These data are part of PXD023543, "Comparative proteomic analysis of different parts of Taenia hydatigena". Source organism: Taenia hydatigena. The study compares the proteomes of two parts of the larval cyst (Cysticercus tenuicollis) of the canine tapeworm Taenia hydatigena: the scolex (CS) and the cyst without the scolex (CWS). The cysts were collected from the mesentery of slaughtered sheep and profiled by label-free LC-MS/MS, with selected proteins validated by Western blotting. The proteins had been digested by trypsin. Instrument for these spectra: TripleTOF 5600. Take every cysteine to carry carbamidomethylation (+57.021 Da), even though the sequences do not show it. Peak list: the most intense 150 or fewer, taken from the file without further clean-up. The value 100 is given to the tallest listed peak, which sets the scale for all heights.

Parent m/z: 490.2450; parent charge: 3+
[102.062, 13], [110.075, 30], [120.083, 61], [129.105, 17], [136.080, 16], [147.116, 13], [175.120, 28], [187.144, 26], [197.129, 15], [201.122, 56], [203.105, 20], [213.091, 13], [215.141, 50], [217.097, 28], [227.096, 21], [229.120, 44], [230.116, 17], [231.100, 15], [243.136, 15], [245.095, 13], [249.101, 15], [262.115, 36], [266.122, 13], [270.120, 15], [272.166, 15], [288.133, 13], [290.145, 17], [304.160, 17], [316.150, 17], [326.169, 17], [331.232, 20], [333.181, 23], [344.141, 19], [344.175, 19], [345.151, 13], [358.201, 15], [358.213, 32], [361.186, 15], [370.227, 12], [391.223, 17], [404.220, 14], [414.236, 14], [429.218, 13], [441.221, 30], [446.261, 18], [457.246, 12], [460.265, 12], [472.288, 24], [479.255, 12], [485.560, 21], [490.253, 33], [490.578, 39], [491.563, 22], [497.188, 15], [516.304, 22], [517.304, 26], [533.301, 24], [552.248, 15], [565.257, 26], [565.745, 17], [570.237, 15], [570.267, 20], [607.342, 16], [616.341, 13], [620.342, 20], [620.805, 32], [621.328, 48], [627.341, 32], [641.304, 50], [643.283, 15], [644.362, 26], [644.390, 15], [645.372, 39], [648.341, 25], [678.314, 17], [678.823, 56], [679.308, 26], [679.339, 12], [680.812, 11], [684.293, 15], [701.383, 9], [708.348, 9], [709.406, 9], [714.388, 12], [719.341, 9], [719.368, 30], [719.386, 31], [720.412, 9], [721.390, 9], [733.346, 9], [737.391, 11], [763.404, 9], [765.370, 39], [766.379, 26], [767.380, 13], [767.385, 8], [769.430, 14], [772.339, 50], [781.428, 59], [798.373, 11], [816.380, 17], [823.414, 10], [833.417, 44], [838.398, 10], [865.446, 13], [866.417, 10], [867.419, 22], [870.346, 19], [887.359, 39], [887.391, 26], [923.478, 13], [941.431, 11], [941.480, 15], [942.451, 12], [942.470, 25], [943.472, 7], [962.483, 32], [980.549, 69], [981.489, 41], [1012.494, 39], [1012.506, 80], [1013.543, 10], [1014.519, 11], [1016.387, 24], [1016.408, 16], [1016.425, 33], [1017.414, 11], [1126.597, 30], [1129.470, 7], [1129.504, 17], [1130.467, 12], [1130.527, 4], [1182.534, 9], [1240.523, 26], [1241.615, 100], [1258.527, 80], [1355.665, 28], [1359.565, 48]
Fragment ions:
175.120  y_1 +R
290.145  y_2 +D
516.304  y_4 +IL
644.362  y_5 +Q
781.428  y_6 +H
391.223  y_6(2+)
941.480  y_7 +C
1012.494  y_8 +A
620.805  y_10(2+) +DI
678.314  y_11(2+) +D
229.120  b_2 +LD
344.141  b_3 +D
627.341  y_5-NH3
763.404  y_6-H2O
201.122  a_2
316.150  a_3
Best match: LDDIACHQILDR, 0.99
Mods: only the fixed ones
Share of listed intensity explained: 14%
Bonds covered: 10 of 11
Observed mass: 1467.713 Da